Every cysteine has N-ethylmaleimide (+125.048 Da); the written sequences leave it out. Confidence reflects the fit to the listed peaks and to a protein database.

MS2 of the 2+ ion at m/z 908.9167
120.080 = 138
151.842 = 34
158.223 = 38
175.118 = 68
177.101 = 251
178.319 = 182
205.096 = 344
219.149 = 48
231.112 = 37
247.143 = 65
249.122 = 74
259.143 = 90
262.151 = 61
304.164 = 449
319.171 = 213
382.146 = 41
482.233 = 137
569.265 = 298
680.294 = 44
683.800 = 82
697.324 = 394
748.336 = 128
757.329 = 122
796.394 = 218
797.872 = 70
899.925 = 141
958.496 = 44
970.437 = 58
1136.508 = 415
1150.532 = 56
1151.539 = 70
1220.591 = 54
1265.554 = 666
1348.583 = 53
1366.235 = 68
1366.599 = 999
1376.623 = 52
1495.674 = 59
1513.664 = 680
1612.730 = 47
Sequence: GFVFTEN[Ammonia-loss]GWVQSYGSR
ID confidence: moderate, 70%
Other contenders: anything else (very weak, 30%)
Marked peaks:
120.080 = 138 = immonium F
151.842 = 34 = unassigned
158.223 = 38 = unassigned
175.118 = 68 = y1
177.101 = 251 = a2
178.319 = 182 = unassigned
205.096 = 344 = b2
219.149 = 48 = internal-FV-CO
231.112 = 37 = internal-FT-H2O
247.143 = 65 = internal-FV
249.122 = 74 = internal-FT
259.143 = 90 = unassigned
262.151 = 61 = y2
304.164 = 449 = b3
319.171 = 213 = y3
382.146 = 41 = unassigned
482.233 = 137 = y4
569.265 = 298 = y5
680.294 = 44 = y6-NH3
683.800 = 82 = y12++
697.324 = 394 = y6
748.336 = 128 = y13-H2O++
757.329 = 122 = y13++
796.394 = 218 = y7
797.872 = 70 = y14-H2O++
899.925 = 141 = unassigned
958.496 = 44 = unassigned
970.437 = 58 = unassigned
1136.508 = 415 = y10
1150.532 = 56 = unassigned
1151.539 = 70 = unassigned
1220.591 = 54 = unassigned
1265.554 = 666 = y11
1348.583 = 53 = y12-H2O
1366.235 = 68 = unassigned
1366.599 = 999 = y12
1376.623 = 52 = unassigned
1495.674 = 59 = unassigned
1513.664 = 680 = y13
1612.730 = 47 = y14

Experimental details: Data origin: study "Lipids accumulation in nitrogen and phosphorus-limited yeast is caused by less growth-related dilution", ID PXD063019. Organisms in this study: Yarrowia lipolytica and Rhodotorula toruloides. The sample was digested using trypsin. Tandem mass spectra were obtained by HCD.